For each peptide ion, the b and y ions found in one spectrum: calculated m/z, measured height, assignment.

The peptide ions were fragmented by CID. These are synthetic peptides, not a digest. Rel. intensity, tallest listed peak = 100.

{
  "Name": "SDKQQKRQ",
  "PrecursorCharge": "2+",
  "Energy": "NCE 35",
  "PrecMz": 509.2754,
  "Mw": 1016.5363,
  "peakList": [[147.076, 1, "y1"], [303.178, 9, "y2"], [331.161, 2, "b3"], [344.198, 5, "y5 2+"], [408.246, 100, "y6 2+"], [431.272, 9, "y3"], [436.241, 18, "b7 2+"], [459.220, 14, "b4"], [465.759, 4, "y7 2+"], [559.331, 19, "y4"], [587.278, 5, "b5"], [687.390, 22, "y5"], [715.373, 4, "b6"], [815.485, 1, "y6"], [871.474, 7, "b7"]]
}

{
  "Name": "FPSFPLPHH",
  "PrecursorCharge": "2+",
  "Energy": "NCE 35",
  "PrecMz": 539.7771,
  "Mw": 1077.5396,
  "peakList": [[156.077, 4, "y1"], [245.128, 11, "b2"], [293.136, 2, "y2"], [300.666, 15, "y5 2+"], [332.160, 12, "b3"], [374.200, 3, "y6 2+"], [390.188, 25, "y3"], [417.716, 5, "y7 2+"], [462.242, 10, "b8 2+"], [466.243, 61, "y8 2+"], [479.229, 23, "b4"], [503.272, 9, "y4"], [576.282, 2, "b5"], [600.325, 100, "y5"], [689.366, 17, "b6"], [747.394, 17, "y6"], [834.426, 44, "y7"], [923.477, 30, "b8"], [931.478, 2, "y8"]]
}

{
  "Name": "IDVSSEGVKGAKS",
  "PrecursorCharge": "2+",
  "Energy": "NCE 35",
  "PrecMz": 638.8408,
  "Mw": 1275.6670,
  "peakList": [[229.118, 9, "b2"], [234.145, 2, "y2"], [305.182, 2, "y3"], [328.187, 3, "b3"], [362.203, 14, "y4"], [415.219, 8, "b4"], [431.735, 9, "y9 2+"], [458.243, 3, "b9 2+"], [475.251, 17, "y10 2+"], [490.298, 38, "y5"], [502.251, 3, "b5"], [524.785, 100, "y11 2+"], [582.299, 36, "y12 2+"], [586.320, 56, "b12 2+"], [631.293, 2, "b6"], [646.388, 14, "y7"], [688.315, 2, "b7"], [775.431, 10, "y8"], [787.383, 15, "b8"], [862.463, 14, "y9"], [915.478, 6, "b9"], [949.495, 57, "y10"], [972.500, 2, "b10"], [1043.537, 27, "b11"], [1048.563, 10, "y11"]]
}

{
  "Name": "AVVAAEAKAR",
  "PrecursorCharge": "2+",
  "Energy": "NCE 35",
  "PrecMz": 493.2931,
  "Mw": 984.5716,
  "peakList": [[171.113, 11, "b2"], [175.119, 3, "y1"], [246.156, 6, "y2"], [270.181, 14, "b3"], [323.188, 10, "y6 2+"], [341.218, 7, "b4"], [358.706, 28, "y7 2+"], [374.251, 9, "y3"], [408.240, 100, "y8 2+"], [412.255, 4, "b5"], [445.288, 20, "y4"], [457.775, 6, "y9 2+"], [541.298, 4, "b6"], [574.331, 28, "y5"], [612.335, 4, "b7"], [645.368, 43, "y6"], [716.405, 46, "y7"], [811.467, 3, "b9"], [815.473, 26, "y8"]]
}

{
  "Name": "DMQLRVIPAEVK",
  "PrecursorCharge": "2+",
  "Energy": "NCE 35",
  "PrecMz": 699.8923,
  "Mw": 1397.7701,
  "peakList": [[246.181, 17, "y2"], [247.075, 1, "b2"], [375.133, 4, "b3"], [446.261, 2, "y4"], [456.287, 1, "y8 2+"], [477.265, 1, "b8 2+"], [512.829, 2, "y9 2+"], [543.314, 52, "y5"], [576.859, 9, "y10 2+"], [626.840, 1, "b11 2+"], [642.379, 77, "y11 2+"], [644.318, 5, "b5"], [656.398, 5, "y6"], [743.387, 6, "b6"], [755.466, 3, "y7"], [856.471, 92, "b7"], [911.567, 2, "y8"], [953.524, 2, "b8"], [1024.651, 12, "y9"], [1152.710, 2, "y10"], [1153.603, 100, "b10"], [1252.672, 37, "b11"]]
}

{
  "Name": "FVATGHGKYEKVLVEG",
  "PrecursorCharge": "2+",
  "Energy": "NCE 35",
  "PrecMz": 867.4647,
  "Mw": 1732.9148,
  "peakList": [[609.817, 4, "b11 2+"], [613.309, 4, "b6"], [644.398, 2, "y6"], [659.351, 7, "b12 2+"], [708.878, 5, "y13 2+"], [715.893, 27, "b13 2+"], [744.396, 10, "y14 2+"], [765.427, 100, "b14 2+"], [773.440, 3, "y7"], [793.930, 3, "y15 2+"], [798.426, 2, "b8"], [829.949, 68, "b15 2+"], [936.504, 1, "y8"], [961.489, 2, "b9"], [1090.532, 3, "b10"], [1121.620, 2, "y10"], [1218.627, 4, "b11"], [1317.695, 5, "b12"], [1430.779, 3, "b13"]]
}

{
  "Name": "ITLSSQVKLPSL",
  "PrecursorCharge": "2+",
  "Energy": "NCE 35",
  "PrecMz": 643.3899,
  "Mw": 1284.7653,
  "peakList": [[215.139, 3, "b2"], [219.134, 2, "y2"], [316.187, 44, "y3"], [415.255, 5, "b4"], [429.271, 14, "y4"], [485.800, 2, "b9 2+"], [502.287, 3, "b5"], [534.327, 7, "b10 2+"], [536.324, 64, "y10 2+"], [557.366, 28, "y5"], [577.843, 100, "b11 2+"], [586.848, 28, "y11 2+"], [630.346, 6, "b6"], [656.434, 14, "y6"], [729.414, 14, "b7"], [784.493, 10, "y7"], [857.509, 10, "b8"], [871.525, 11, "y8"], [958.557, 13, "y9"], [970.593, 88, "b9"], [1067.646, 1, "b10"], [1071.641, 11, "y10"], [1154.678, 3, "b11"], [1172.688, 1, "y11"]]
}

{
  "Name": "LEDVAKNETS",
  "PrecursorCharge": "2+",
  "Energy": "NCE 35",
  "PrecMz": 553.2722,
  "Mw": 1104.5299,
  "peakList": [[207.098, 4, "y2"], [243.134, 19, "b2"], [358.161, 16, "b3"], [374.695, 3, "y7 2+"], [432.209, 2, "y8 2+"], [450.183, 9, "y4"], [457.229, 18, "b4"], [496.730, 1, "y9 2+"], [500.751, 100, "b9 2+"], [528.266, 16, "b5"], [578.278, 18, "y5"], [649.315, 44, "y6"], [656.361, 4, "b6"], [748.384, 13, "y7"], [770.404, 2, "b7"], [863.411, 52, "y8"], [899.447, 20, "b8"], [992.453, 2, "y9"], [1000.495, 7, "b9"]]
}

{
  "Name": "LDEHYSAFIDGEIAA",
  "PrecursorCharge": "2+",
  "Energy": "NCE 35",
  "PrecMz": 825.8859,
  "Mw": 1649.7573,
  "peakList": [[274.176, 2, "y3"], [460.240, 3, "y5"], [482.214, 3, "b8 2+"], [495.220, 3, "b4"], [538.756, 2, "b9 2+"], [575.267, 8, "y6"], [596.269, 4, "b10 2+"], [624.780, 7, "b11 2+"], [647.309, 2, "y12 2+"], [658.283, 8, "b5"], [688.351, 19, "y7"], [689.302, 100, "b12 2+"], [711.830, 9, "y13 2+"], [745.315, 61, "b6"], [769.344, 9, "y14 2+"], [781.362, 73, "b14 2+"], [816.352, 21, "b7"], [835.420, 2, "y8"], [906.457, 3, "y9"], [963.421, 20, "b8"], [993.489, 5, "y10"], [1076.505, 36, "b9"], [1156.552, 2, "y11"], [1191.532, 18, "b10"], [1248.553, 5, "b11"], [1293.611, 1, "y12"], [1377.596, 33, "b12"], [1490.680, 5, "b13"]]
}

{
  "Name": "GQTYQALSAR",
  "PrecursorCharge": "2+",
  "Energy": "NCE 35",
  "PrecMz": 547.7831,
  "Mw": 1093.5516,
  "peakList": [[175.119, 7, "y1"], [186.087, 18, "b2"], [246.156, 18, "y2"], [287.135, 20, "b3"], [333.188, 100, "y3"], [446.272, 60, "y4"], [450.198, 10, "b4"], [455.243, 20, "y8 2+"], [517.309, 67, "y5"], [519.272, 25, "y9 2+"], [578.257, 17, "b5"], [645.368, 47, "y6"], [649.294, 17, "b6"], [762.378, 57, "b7"], [808.431, 63, "y7"], [849.410, 13, "b8"], [909.479, 88, "y8"], [920.447, 8, "b9"]]
}